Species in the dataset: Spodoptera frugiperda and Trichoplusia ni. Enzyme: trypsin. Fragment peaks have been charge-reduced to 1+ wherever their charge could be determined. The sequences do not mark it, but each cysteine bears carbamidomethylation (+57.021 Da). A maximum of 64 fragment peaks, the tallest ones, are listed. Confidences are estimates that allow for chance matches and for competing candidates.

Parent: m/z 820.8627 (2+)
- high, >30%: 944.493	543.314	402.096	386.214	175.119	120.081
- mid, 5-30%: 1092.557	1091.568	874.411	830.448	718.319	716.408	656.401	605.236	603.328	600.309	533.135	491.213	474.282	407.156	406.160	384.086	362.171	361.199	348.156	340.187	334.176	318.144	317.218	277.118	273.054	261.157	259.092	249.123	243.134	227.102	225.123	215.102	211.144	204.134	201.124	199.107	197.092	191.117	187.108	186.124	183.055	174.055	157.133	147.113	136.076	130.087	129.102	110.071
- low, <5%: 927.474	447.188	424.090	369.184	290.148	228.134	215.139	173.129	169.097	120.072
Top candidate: CEEMFNNLEIWR, probability 0.99
Molecular formula: C71H105N19O22S2
Calculated monoisotopic mass: 1639.7123 Da
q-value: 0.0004
Residues the ladder does not order: C1-M4
Peak annotations: 120.081: immonium F, 175.119: y1, 944.493: y7, 361.199: y2, 1091.568: y8, 603.328: y4, 830.448: y6, 716.408: y5, 474.282: y3, 927.474: y7-NH3